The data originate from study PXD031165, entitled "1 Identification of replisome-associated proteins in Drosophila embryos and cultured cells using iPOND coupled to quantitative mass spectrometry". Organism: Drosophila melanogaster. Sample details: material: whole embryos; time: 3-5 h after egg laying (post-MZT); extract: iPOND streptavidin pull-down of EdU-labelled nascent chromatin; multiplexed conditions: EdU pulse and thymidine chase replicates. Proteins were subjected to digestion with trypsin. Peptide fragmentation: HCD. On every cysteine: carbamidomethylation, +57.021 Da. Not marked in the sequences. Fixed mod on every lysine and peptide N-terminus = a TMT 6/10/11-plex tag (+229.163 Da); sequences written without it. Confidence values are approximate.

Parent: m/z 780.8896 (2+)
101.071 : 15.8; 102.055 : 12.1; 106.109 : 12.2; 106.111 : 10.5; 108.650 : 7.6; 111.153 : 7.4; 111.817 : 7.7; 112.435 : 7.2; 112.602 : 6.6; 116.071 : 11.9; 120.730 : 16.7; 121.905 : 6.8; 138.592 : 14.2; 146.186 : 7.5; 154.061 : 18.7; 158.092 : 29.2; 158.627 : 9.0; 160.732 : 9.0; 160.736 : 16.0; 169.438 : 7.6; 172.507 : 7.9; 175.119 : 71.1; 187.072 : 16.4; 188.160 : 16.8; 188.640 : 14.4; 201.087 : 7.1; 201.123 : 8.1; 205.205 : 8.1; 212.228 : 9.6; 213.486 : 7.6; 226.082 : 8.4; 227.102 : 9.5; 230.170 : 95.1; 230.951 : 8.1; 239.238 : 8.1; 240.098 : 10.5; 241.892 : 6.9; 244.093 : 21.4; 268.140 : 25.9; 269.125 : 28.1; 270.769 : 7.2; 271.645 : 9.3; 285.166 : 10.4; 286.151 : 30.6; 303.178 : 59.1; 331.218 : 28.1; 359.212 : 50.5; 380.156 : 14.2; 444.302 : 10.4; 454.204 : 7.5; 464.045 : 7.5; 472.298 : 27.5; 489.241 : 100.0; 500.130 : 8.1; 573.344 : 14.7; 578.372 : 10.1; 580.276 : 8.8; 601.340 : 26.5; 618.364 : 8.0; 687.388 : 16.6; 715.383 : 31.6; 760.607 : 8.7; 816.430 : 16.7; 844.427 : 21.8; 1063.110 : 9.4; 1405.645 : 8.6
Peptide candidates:
#1 ELENELDGEQR [very high, 99%]
Formula: C61[13C]4H106N17[15N]O26; Theoretical neutral mass: 1559.7630 Da; Mass error: +1.0 ppm; Bonds covered: 8 of 10; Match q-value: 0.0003; Order not fixed by the main ion series: L6-D7, G8-E9
Peak annotations:
y1 +R	175.119
y2 +Q	303.178
y4 +GE	489.241
b1 +E	359.212
b2 +L	472.298
b3 +E	601.340
b4 +N	715.383
b5 +E	844.427
y1-NH3	158.092
y2-H2O	285.166
y2-NH3	286.151
a1	331.218
a2	444.302
a3	573.344
a4	687.388
a5	816.430
internal-GE	187.072
internal-EN-H2O	226.082
internal-EN	244.093
immonium Q	101.071
immonium E	102.055
tag ion	230.170